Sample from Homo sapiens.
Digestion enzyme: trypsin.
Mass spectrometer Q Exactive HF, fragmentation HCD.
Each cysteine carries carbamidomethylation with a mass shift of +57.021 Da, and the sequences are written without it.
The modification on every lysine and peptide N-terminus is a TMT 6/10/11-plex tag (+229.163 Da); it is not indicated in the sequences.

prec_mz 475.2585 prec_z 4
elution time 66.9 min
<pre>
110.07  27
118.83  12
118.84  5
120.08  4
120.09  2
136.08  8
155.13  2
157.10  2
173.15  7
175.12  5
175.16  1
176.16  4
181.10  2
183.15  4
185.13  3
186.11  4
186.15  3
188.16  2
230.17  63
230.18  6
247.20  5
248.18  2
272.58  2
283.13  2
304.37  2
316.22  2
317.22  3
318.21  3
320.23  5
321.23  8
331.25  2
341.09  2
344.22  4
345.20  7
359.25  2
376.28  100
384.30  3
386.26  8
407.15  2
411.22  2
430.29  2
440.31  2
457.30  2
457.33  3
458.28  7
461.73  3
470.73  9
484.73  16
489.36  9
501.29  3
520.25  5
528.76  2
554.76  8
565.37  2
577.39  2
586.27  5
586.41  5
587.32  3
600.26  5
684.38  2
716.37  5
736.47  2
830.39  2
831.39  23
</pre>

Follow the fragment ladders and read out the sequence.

For precursor m/z 475.2585 and charge 4+: neutral mass 1897.005 Da.

y series, read from the C-terminus, starting from water plus a proton (19.018):
y1 376.28: +357.26 = K(+229.16)
y2 489.36: +113.08 = L/I
y3 586.41: +97.05 = P
MH+ exceeds the last y ion by 1311.60, corresponding to a gap of unknown composition

b series | from N-terminus | start H+ (1.007):
b1 345.20: +344.19 = D with the terminal +229.16
b2 458.28: +113.08 = L/I
b3 587.32: +129.04 = E
b4 716.37: +129.05 = E
b5 831.39: +115.02 = D

Across the two ladders, b 831.39 to the complement of y 586.41: 481.22 = a gap of unknown composition

Partial sequence: DLEED(481.22 Da)PLK. Leu and Ile weigh the same, so both are written L.

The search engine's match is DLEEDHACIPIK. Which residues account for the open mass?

481.22 = HAC[Carbamidomethyl]I (calculated 481.211)
Whole peptide: calculated 1897.002 Da, measured 1897.005.

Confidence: very high, 99%
What each peak is:
* 376.28 = y1
* 489.36 = y2
* 586.41 = y3
* 345.20 = b1
* 458.28 = b2
* 587.32 = b3
* 716.37 = b4
* 831.39 = b5
* 484.73 = b6 2+
* 520.25 = b7 2+
* 600.26 = b8 2+
* 359.25 = y1-NH3
* 430.29 = a2
* 110.07 = imm(H)
* 230.17 = tag ion